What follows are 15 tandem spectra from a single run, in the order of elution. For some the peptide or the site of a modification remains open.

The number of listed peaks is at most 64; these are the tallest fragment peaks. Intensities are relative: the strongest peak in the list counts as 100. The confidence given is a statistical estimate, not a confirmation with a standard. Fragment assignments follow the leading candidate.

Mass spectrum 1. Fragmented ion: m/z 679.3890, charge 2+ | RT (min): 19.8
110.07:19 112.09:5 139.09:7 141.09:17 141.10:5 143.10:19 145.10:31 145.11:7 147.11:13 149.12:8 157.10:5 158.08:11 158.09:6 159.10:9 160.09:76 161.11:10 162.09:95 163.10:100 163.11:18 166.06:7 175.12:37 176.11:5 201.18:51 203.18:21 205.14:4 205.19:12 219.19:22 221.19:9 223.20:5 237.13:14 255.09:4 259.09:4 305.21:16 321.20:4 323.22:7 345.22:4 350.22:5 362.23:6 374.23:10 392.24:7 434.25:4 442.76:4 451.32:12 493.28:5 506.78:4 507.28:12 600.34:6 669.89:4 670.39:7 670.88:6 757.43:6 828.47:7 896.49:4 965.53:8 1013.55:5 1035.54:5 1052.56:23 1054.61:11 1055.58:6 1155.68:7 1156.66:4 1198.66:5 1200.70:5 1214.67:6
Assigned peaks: 175.12 [y1+ +R] | 757.43 [y6+] | 828.47 [y7+ +A] | 965.53 [y8+ +H] | 392.24 [b1+ +(+304.21)-S] | 600.34 [b3+ +HA] | 158.09 [y1-NH3+] | 669.89 [p-H2O++] | 110.07 [imm(H)] | 112.09 [imm(R-NH3)] | 670.39 [p-H2O++ 13C]
Plausible peptides:
1. (+304.21)-SHALQLNNR isolated at M+1 55%
Observed mass: 1356.763 Da (M+1 peak)

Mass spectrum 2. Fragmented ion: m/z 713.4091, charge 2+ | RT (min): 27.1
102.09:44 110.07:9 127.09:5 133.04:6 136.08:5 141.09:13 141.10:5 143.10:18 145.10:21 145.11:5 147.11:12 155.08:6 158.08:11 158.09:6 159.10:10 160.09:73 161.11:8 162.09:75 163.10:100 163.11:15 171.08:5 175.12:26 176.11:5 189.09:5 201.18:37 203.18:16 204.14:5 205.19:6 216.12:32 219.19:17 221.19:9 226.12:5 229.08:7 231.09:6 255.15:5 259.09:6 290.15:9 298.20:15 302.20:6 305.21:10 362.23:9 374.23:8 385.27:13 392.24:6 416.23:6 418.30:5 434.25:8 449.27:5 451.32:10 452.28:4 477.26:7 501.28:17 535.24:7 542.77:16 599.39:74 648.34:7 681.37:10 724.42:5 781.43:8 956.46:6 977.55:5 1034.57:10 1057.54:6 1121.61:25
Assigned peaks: 175.12 [y1+ +R] | 781.43 [y9+] | 977.55 [y11+ +PV] | 1034.57 [y12+ +G] | 392.24 [b1+ +(+304.21)-S] | 449.27 [b2+ +G] | 158.09 [y1-NH3+] | 255.15 [y2-NH3+]
Plausible peptides:
1. (+304.21)-SGPVGPAGAVGPR 80%
Observed mass: 1424.804 Da

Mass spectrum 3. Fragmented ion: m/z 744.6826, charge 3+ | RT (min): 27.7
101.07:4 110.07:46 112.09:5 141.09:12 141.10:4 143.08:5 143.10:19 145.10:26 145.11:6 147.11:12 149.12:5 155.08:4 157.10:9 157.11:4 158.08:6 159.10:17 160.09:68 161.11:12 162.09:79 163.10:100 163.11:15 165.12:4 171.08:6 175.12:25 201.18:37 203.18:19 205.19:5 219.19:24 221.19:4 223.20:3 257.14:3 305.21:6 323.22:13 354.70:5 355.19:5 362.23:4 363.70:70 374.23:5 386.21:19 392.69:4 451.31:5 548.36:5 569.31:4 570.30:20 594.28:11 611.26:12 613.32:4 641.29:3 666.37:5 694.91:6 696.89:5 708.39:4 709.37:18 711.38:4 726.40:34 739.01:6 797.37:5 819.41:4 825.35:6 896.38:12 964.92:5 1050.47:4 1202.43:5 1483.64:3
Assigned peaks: 175.12 [y1+ +R] | 386.21 [y4+ +PGG] | 726.40 [y7+ +PSR] | 363.70 [y7++] | 594.28 [b2+ +(+304.21)-C(+57.02)E] | 825.35 [b4+ +AC(+57.02)] | 896.38 [b5+ +A] | 1050.47 [b7+ +PG] | 157.11 [y1-H2O+] | 708.39 [y7-H2O+] | 709.37 [y7-NH3+] | 354.70 [y7-H2O++] | 355.19 [y7-NH3++] | 739.01 [p-NH3+++] | 611.26 [PGHFGD internal] | 110.07 [imm(H)] | 112.09 [imm(R-NH3)]
Plausible peptides:
1. (+304.21)-C(+57.02)EAC(+57.02)APGHFGDPSRPGGR 90%
Modified residues: an iTRAQ 8-plex tag on the N-terminus, carbamidomethylation on C1 and carbamidomethylation on C4
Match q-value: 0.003
Observed mass: 2231.026 Da

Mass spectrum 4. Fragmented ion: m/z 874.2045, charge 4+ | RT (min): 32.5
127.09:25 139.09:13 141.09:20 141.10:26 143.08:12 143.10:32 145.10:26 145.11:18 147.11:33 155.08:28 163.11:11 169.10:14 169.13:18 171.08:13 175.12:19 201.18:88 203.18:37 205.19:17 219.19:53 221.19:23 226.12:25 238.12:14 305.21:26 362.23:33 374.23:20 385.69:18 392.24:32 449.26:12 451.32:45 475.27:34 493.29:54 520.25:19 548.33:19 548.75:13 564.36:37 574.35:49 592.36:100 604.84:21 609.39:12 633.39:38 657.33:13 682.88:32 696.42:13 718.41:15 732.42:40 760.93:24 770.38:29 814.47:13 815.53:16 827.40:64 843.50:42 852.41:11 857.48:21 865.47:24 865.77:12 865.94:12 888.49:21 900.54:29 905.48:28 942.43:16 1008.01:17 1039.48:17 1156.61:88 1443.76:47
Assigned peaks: 175.12 [y1+ +R] | 362.23 [b1+ +(+304.21)-G] | 449.26 [b2+ +S] | 604.84 [b9++] | 732.42 [b11++ +VR] | 305.21 [whole tag]
Plausible peptides:
1. (+304.21)-GSPTRPNPPVRNLHQSGFSLSGTQVDEGVR 20%
2. (+304.21)-GLTGPIGP(+15.99)P(+15.99)GPAGAP(+15.99)GDK(+304.21)GESGPSGPAGPTGAR 15%
3. (+304.21)-GLTGPIGPP(+15.99)GP(+15.99)AGAP(+15.99)GDK(+304.21)GESGPSGPAGPTGAR 15%
Observed mass: 3492.789 Da

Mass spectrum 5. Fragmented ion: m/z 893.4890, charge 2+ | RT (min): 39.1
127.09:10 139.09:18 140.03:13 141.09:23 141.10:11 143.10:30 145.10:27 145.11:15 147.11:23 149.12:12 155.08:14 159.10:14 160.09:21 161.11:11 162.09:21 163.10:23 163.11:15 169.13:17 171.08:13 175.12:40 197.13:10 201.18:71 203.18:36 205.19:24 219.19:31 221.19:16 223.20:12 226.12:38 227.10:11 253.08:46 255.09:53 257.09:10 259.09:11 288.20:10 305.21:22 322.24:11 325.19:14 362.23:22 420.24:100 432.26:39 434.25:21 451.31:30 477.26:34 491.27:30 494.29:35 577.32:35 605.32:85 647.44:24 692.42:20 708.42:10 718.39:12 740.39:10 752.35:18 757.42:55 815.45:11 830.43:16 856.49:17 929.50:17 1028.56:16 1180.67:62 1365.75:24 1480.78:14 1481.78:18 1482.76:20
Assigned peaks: 175.12 [y1+ +R] | 288.20 [y2+ +L] | 432.26 [y4+ +GS] | 757.42 [y7+ +PVE] | 856.49 [y8+ +V] | 1180.67 [y11+ +PQV] | 1365.75 [y13+ +GQ] | 420.24 [b1+ +(+304.21)-D] | 477.26 [b2+ +G] | 605.32 [b3+ +Q] | 830.43 [b5+ +PQ] | 929.50 [b6+ +V] | 1028.56 [b7+ +V] | 740.39 [y7-NH3+] | 1480.78 [b12-NH3+] | 577.32 [a3+] | 325.19 [PQV internal] | 1481.78 [b12-NH3+ 13C]
Plausible peptides:
1. (+304.21)-DGQPQVVPVEGSLR isolated at M+1 99%
Modified residues: an iTRAQ 8-plex tag on the N-terminus
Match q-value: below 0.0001
Observed mass: 1784.963 Da (M+1 peak)

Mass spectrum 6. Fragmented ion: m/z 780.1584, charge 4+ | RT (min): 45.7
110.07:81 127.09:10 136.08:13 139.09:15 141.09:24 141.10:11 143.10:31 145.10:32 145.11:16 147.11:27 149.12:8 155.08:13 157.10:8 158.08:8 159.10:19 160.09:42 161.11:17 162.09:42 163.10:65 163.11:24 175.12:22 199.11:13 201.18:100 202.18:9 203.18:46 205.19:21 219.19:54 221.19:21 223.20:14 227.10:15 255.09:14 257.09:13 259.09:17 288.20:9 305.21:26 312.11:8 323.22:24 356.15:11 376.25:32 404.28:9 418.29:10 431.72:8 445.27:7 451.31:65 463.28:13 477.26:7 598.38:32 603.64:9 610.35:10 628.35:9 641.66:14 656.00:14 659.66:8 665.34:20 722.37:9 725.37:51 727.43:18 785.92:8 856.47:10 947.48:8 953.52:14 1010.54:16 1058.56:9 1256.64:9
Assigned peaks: 451.31 [y1+ +K(+304.21)] | 598.38 [y2+ +F] | 727.43 [y3+ +E] | 856.47 [y4+ +E] | 953.52 [y5+ +P] | 477.26 [y5++] | 1010.54 [y6+ +G] | 376.25 [b1+ +(+304.21)-A] | 463.28 [b2+ +S] | 610.35 [b3+ +F] | 725.37 [b4+ +N(+0.98)] | 431.72 [b5++ +H] | 603.64 [b10+++] | 641.66 [b12+++ +GG] | 665.34 [b13+++ +A] | 445.27 [b2-H2O+] | 356.15 [PEE internal] | 110.07 [imm(H)] | 305.21 [whole tag]
Plausible peptides:
1. (+304.21)-ASFN(+0.98)HFDK(+304.21)DHGGALGPEEFK(+304.21) isolated at M+1 90%
Modified residues: an iTRAQ 8-plex tag on the N-terminus, deamidation on N4, an iTRAQ 8-plex tag on K8 and an iTRAQ 8-plex tag on K20
Observed mass: 3116.604 Da (M+1 peak)

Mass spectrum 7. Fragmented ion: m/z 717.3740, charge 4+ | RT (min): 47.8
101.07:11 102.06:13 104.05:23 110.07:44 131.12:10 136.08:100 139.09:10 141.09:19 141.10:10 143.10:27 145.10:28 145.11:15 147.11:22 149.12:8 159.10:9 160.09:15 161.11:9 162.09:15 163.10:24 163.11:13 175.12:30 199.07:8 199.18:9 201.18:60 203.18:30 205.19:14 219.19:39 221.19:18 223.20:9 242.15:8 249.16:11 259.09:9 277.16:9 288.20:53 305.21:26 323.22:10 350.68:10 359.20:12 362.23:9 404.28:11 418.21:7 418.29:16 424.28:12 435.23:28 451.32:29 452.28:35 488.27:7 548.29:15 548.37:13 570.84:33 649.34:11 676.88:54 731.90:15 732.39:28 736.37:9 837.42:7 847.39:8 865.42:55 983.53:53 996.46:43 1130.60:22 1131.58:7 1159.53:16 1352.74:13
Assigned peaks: 175.12 [y1+ +R] | 435.23 [y3+ +PY] | 570.84 [y7++] | 1352.74 [y9+ +PD] | 676.88 [y9++] | 362.23 [b1+ +(+304.21)-G] | 548.29 [b3+ +GE] | 649.34 [b4+ +T] | 736.37 [b5+ +S] | 865.42 [b6+ +E] | 996.46 [b7+ +M] | 1159.53 [b8+ +Y] | 418.21 [y3-NH3+] | 731.90 [y10-H2O++] | 732.39 [y10-NH3++] | 837.42 [a6+] | 101.07 [imm(Q)] | 102.06 [imm(E)] | 104.05 [imm(M)] | 136.08 [imm(Y)]
Plausible peptides:
1. (+304.21)-GGETSEMYLIQPDSSVK(+304.21)PYR isolated at M+1 80%
2. (+304.21)-GGETSEMYLIQ(+0.98)PDSSVK(+304.21)PYR 15%
Either deamidation, or the instrument picked a heavier isotope.
Observed mass: 2865.467 Da (M+1 peak)

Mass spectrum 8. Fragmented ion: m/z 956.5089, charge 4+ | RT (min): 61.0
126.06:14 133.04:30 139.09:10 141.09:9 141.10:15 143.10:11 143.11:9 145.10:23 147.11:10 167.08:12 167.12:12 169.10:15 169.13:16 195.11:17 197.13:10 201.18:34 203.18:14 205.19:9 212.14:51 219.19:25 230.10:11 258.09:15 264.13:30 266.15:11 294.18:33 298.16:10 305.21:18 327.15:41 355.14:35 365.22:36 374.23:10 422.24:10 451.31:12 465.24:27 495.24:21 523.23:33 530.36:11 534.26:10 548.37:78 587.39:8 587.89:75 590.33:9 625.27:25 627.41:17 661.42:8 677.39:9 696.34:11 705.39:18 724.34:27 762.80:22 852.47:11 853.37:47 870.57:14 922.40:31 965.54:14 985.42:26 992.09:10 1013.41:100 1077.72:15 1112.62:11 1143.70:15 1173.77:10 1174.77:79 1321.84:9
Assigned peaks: 451.31 [y1+ +K(+304.21)] | 548.37 [y2+ +P] | 1077.72 [y4+ +PK(+304.21)] | 1174.77 [y5+ +P] | 587.89 [y5++] | 1321.84 [y6+ +F] | 661.42 [y6++] | 1143.70 [y16++] | 762.80 [y16+++] | 465.24 [b1+ +(+304.21)-C(+57.02)] | 625.27 [b2+ +C(+57.02)] | 724.34 [b3+ +V] | 853.37 [b4+ +E] | 1013.41 [b5+ +C(+57.02)] | 530.36 [y2-H2O+] | 696.34 [a3+] | 985.42 [a5+] | 266.15 [PAP internal] | 294.18 [PPV internal] | 355.14 [C(+57.02)PP internal] | 365.22 [APPV internal] | 422.24 [PPVAG internal] | 523.23 [PPC(+57.02)PA internal] | 627.41 [PPK(+304.21) internal] | 133.04 [imm(C(cam))] | 305.21 [whole tag]
Plausible peptides:
1. (+304.21)-C(+57.02)C(+57.02)VEC(+57.02)PPC(+57.02)PAPPVAGPSVFLFPPK(+304.21)PK(+304.21) isolated at M+2 90%
Modified residues: an iTRAQ 8-plex tag on the N-terminus, carbamidomethylation on C1, carbamidomethylation on C2, carbamidomethylation on C5, carbamidomethylation on C8, an iTRAQ 8-plex tag on K24 and an iTRAQ 8-plex tag on K26
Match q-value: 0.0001
Observed mass: 3822.006 Da (M+2 peak)

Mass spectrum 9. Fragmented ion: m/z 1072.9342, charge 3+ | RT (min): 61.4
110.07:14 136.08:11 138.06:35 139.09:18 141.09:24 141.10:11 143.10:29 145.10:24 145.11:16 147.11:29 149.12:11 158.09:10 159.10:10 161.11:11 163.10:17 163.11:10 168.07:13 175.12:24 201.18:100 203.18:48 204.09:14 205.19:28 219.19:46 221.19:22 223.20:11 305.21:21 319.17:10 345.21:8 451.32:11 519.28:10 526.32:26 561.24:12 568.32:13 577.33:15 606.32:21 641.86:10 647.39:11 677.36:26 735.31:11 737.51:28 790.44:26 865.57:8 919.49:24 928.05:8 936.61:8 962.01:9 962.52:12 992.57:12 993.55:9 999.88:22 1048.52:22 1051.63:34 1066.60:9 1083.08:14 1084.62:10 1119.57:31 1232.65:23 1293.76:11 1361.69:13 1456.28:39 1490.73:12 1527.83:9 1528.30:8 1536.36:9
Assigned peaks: 175.12 [y1+ +R] | 319.17 [y3+ +SG] | 519.28 [y5+ +SL] | 606.32 [y6+ +S] | 677.36 [y7+ +A] | 790.44 [y8+ +L] | 919.49 [y9+ +E] | 1048.52 [y10+ +E] | 1119.57 [y11+ +A] | 1232.65 [y12+ +L] | 1361.69 [y13+ +E] | 1490.73 [y14+ +E] | 962.01 [y15++ +K(+304.21)] | 1083.08 [y17++ +LE] | 737.51 [b1+ +(+304.21)-K(+304.21)] | 865.57 [b2+ +Q] | 936.61 [b3+ +A] | 1051.63 [b4+ +D] | 526.32 [b4++] | 1293.76 [b6+ +LE] | 647.39 [b6++] | 928.05 [b8++ +K(+304.21)E] | 992.57 [b9++ +E] | 1084.62 [b11++ +LA] | 158.09 [y1-NH3+] | 1066.60 [p-H2O+++] | 962.52 [y15++ 13C]
Plausible peptides:
1. (+304.21)-K(+304.21)QADLEK(+304.21)EELAEELASSLSGR isolated at M+1 99%
Modified residues: an iTRAQ 8-plex tag on the N-terminus, an iTRAQ 8-plex tag on K1 and an iTRAQ 8-plex tag on K7
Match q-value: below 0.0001
Observed mass: 3215.781 Da (M+1 peak)

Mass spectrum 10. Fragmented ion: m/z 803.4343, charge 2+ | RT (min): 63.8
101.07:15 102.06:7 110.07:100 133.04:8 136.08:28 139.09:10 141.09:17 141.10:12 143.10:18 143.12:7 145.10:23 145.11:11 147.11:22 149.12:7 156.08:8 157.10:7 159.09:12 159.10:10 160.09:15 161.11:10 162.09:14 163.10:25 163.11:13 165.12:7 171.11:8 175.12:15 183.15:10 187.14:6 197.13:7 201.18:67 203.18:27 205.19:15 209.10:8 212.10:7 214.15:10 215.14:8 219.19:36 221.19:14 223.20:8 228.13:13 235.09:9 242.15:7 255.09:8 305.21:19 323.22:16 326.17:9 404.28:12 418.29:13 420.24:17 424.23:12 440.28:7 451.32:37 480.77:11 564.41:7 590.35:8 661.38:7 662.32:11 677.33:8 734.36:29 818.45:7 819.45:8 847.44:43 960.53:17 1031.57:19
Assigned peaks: 235.09 [y2+ +TD] | 420.24 [b1+ +(+304.21)-D] | 677.33 [b4+ +AGE] | 734.36 [b5+ +G] | 847.44 [b6+ +L] | 960.53 [b7+ +L] | 1031.57 [b8+ +A] | 819.45 [a6+] | 101.07 [imm(Q)] | 102.06 [imm(E)] | 305.21 [whole tag]
Plausible peptides:
1. (+304.21)-DAGEGLLAVQITD 90%
Modified residues: an iTRAQ 8-plex tag on the N-terminus
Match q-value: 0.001
Observed mass: 1604.854 Da

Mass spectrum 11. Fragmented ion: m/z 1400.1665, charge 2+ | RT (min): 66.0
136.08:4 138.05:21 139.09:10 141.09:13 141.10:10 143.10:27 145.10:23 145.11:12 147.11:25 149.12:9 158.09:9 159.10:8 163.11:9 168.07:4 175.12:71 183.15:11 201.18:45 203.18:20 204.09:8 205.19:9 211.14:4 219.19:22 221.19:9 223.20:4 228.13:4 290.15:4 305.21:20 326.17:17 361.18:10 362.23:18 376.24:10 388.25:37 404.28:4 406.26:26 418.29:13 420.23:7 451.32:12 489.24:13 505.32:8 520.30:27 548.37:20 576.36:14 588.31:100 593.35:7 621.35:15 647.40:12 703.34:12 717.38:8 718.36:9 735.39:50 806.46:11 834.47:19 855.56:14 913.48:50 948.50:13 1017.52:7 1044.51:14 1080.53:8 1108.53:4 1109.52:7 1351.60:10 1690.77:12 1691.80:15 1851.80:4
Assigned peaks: 175.12 [y1+ +R] | 290.15 [y2+ +D] | 361.18 [y3+ +A] | 489.24 [y4+ +Q] | 588.31 [y5+ +V] | 703.34 [y6+ +D] | 913.48 [y8+ +PL] | 1044.51 [y9+ +M] | 1351.60 [y11+ +C(+57.02)F] | 1690.77 [y14+ +PIE] | 406.26 [b1+ +(+304.21)-T] | 520.30 [b2+ +N] | 621.35 [b3+ +T] | 735.39 [b4+ +N] | 834.47 [b5+ +V] | 948.50 [b6+ +N] | 1108.53 [b7+ +C(+57.02)] | 158.09 [y1-NH3+] | 717.38 [b4-H2O+] | 718.36 [b4-NH3+] | 593.35 [a3+] | 806.46 [a5+] | 1080.53 [a7+] | 183.15 [PI-CO internal] | 211.14 [PI internal] | 228.13 [VQ internal] | 326.17 [PLD internal] | 305.21 [whole tag] | 1109.52 [b7+ 13C]
Plausible peptides:
1. (+304.21)-TNTNVNC(+57.02)PIEC(+57.02)FMPLDVQADR isolated at M+1 99%
Modified residues: an iTRAQ 8-plex tag on the N-terminus, carbamidomethylation on C7 and carbamidomethylation on C11
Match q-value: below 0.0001
Observed mass: 2798.318 Da (M+1 peak)

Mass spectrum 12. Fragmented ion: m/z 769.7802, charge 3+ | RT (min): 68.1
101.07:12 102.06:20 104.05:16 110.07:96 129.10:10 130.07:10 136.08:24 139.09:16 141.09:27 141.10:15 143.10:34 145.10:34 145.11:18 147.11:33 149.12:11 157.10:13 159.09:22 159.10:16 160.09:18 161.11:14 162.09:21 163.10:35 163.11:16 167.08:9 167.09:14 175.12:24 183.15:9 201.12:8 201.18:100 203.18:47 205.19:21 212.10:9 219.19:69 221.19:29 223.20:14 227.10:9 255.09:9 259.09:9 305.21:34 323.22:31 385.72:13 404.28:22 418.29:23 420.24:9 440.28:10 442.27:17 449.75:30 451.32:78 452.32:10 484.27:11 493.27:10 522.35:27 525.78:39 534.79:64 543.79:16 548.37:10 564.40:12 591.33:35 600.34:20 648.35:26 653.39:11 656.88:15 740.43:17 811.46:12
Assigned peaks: 451.32 [y1+ +K(+304.21)] | 522.35 [y2+ +A] | 653.39 [y3+ +M] | 740.43 [y4+ +S] | 811.46 [y5+ +A] | 442.27 [b1+ +(+304.21)-H] | 385.72 [b4++ +TQV] | 449.75 [b5++ +Q] | 493.27 [b6++ +S] | 543.79 [b7++ +T] | 600.34 [b8++ +L] | 656.88 [b9++ +L] | 484.27 [b6-H2O++] | 534.79 [b7-H2O++] | 591.33 [b8-H2O++] | 101.07 [imm(Q)] | 104.05 [imm(M)] | 110.07 [imm(H)] | 305.21 [whole tag]
Plausible peptides:
1. (+304.21)-HTQVQSTLLALASMAK(+304.21) 99%
Modified residues: an iTRAQ 8-plex tag on the N-terminus and an iTRAQ 8-plex tag on K16
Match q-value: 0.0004
Observed mass: 2306.319 Da

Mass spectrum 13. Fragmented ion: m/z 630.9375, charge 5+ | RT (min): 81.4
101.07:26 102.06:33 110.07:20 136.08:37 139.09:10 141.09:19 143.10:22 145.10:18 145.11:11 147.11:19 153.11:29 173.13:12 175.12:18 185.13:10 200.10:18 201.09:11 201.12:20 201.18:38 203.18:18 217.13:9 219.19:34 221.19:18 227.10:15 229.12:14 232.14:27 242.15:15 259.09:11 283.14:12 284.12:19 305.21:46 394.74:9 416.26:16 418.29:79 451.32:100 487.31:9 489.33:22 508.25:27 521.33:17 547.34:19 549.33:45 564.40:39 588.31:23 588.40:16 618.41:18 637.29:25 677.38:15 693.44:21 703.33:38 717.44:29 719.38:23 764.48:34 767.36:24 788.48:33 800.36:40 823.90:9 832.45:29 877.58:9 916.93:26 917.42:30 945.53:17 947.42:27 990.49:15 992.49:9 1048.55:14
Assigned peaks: 451.32 [y1+ +K(+304.21)] | 564.40 [y2+ +L] | 693.44 [y3+ +E] | 764.48 [y4+ +A] | 418.29 [b1+ +(+304.21)-L] | 547.34 [b2+ +E] | 719.38 [b4+ +GD] | 992.49 [b7+ +ASD] | 703.33 [b10++ +FHE] | 767.36 [b11++ +Q] | 823.90 [b12++ +I] | 916.93 [b14++ +AD] | 508.25 [HEQI internal] | 101.07 [imm(Q)] | 102.06 [imm(E)] | 110.07 [imm(H)] | 305.21 [whole tag]
Plausible peptides:
1. (+304.21)-LEGDASDFHEQIADLQAQIAELK(+304.21) isolated at M+1 98%
Modified residues: an iTRAQ 8-plex tag on the N-terminus and an iTRAQ 8-plex tag on K23
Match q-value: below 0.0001
Observed mass: 3149.651 Da (M+1 peak)

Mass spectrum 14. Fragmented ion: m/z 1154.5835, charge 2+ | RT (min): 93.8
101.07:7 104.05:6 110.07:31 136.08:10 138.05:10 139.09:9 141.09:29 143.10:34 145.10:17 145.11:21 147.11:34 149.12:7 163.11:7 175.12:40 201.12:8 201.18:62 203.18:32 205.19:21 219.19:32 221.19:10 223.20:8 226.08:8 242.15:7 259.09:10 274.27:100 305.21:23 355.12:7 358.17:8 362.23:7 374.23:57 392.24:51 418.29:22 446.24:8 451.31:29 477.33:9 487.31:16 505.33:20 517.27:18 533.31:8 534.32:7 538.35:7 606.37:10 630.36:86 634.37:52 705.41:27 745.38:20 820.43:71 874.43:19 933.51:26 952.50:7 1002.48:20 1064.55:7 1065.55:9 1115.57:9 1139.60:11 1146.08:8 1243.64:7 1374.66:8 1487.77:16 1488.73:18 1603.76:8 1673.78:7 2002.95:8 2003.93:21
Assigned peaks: 175.12 [y1+ +R] | 446.24 [y4+ +AAE] | 517.27 [y5+ +A] | 630.36 [y6+ +L] | 745.38 [y7+ +D] | 874.43 [y8+ +E] | 1002.48 [y9+ +Q] | 1115.57 [y10+ +L] | 1488.73 [y13+ +LMQ(+0.98)] | 1603.76 [y14+ +D] | 392.24 [b1+ +(+304.21)-S] | 505.33 [b2+ +L] | 634.37 [b3+ +E] | 705.41 [b4+ +A] | 820.43 [b5+ +D] | 933.51 [b6+ +L] | 1064.55 [b7+ +M] | 358.17 [y3-NH3+] | 487.31 [b2-H2O+] | 477.33 [a2+] | 606.37 [a3+] | 1146.08 [p-NH3++] | 242.15 [LQ internal] | 101.07 [imm(Q)] | 104.05 [imm(M)] | 1065.55 [b7+ 13C]
Plausible peptides:
1. (+304.21)-SLEADLMQ(+0.98)LQEDLAAAER 45%
2. (+304.21)-SLEADLMQLQEDLAAAER isolated at M+1 40%
Either deamidation, or the instrument picked a heavier isotope.
Observed mass: 2307.152 Da

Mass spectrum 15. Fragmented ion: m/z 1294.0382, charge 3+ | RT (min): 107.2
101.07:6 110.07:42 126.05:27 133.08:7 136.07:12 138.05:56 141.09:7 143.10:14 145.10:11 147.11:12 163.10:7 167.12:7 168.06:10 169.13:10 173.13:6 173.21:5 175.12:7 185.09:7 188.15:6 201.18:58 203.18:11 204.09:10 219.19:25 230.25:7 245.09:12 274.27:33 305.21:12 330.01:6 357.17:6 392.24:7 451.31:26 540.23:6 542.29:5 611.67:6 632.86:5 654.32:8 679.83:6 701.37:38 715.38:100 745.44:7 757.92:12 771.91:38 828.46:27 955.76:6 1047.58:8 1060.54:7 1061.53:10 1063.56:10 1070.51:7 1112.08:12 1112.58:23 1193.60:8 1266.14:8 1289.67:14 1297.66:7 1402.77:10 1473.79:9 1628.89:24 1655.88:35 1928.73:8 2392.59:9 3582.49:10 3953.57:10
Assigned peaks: 175.12 [y1+ +R] | 1289.67 [y11+] | 1402.77 [y12+ +L] | 1473.79 [y13+ +A] | 1063.56 [y19++] | 1112.08 [y20++ +P] | 392.24 [b1+ +(+304.21)-S] | 1193.60 [b8+] | 715.38 [b10++ +VH] | 771.91 [b11++ +L] | 1655.88 [b12+ +L] | 828.46 [b12++] | 357.17 [LNE internal] | 540.23 [PPSEE internal] | 110.07 [imm(H)] | 1112.58 [y20++ 13C]
Plausible peptides:
1. (+304.21)-SGNTFRPEVHLLPPPSEELALNELVTLTC(+57.02)LAR isolated at M+2 90%
Modified residues: an iTRAQ 8-plex tag on the N-terminus and carbamidomethylation on C29
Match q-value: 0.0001
Observed mass: 3879.093 Da (M+2 peak)

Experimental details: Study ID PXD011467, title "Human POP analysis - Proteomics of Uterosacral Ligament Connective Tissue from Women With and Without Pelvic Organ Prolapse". The sample derives from Homo sapiens. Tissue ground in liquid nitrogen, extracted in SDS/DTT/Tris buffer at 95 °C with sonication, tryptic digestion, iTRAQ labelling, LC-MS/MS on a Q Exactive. Sample details: material: uterosacral ligament connective tissue. Digestion of the proteins employed trypsin. Instrument of acquisition: Q Exactive.